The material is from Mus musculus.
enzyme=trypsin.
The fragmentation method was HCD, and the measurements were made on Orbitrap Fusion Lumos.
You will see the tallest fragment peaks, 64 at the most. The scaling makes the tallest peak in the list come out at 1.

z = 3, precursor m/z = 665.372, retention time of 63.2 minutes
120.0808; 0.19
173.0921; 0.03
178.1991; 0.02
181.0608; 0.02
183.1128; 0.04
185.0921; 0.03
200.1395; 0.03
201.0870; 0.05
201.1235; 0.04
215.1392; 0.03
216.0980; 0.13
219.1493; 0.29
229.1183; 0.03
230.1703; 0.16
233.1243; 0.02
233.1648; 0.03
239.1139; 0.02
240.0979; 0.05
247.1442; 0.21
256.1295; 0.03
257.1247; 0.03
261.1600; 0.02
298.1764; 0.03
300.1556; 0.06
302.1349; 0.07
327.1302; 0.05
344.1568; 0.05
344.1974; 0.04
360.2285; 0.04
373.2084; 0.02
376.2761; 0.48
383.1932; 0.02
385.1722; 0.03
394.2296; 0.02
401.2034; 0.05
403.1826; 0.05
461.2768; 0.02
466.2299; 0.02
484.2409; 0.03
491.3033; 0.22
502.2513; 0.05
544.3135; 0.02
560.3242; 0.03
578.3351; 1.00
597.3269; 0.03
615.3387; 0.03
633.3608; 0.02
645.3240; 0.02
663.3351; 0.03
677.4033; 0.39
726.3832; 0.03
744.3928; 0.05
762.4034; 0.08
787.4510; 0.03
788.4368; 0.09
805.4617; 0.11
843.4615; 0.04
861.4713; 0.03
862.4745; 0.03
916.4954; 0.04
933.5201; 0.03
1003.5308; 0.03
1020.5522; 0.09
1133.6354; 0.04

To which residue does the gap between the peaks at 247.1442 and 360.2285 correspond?
The residue matching the gap of 113.0843 is leucine or isoleucine (L/I), residue mass 113.0841.

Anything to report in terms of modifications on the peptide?
Yes. Modification entry: a TMT 6/10/11-plex tag on K16.

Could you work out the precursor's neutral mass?
In daltons, 1993.094, from (m/z − 1.00728) × 3.

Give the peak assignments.
y1	376.2761
y2	491.3033
y3	578.3351
y4	677.4033
y5	805.4617
y6	933.5201
y7	1020.5522
y8	1133.6354
b2	247.1442
b3	360.2285
b4	461.2768
b6	633.3608
b7	762.4034
b8	861.4713
y3-18	560.3242
y5-18	787.4510
y5-17	788.4368
y5-18^2+	394.2296
y6-17	916.4954
y7-17	1003.5308
b5-18	544.3135
b7-18	744.3928
b8-18	843.4615
a2	219.1493
TA internal	173.0921
IS-18 internal	183.1128
AE internal	201.0870
IS internal	201.1235
LT internal	215.1392
SQ internal	216.0980
EV internal	229.1183
FL-28 internal	233.1648
QQ internal	257.1247
FL internal	261.1600
AEV internal	300.1556
TAE internal	302.1349
SQQ internal	344.1568
TAEV internal	401.2034
TTAE internal	403.1826
immonium F	120.0808
cleaved tag	230.1703
b8 isotope	862.4745

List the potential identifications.
VFLTTAEVISQQVSDK[TMT6plex]
Confidence in the match: 99%
Runners-up: n/a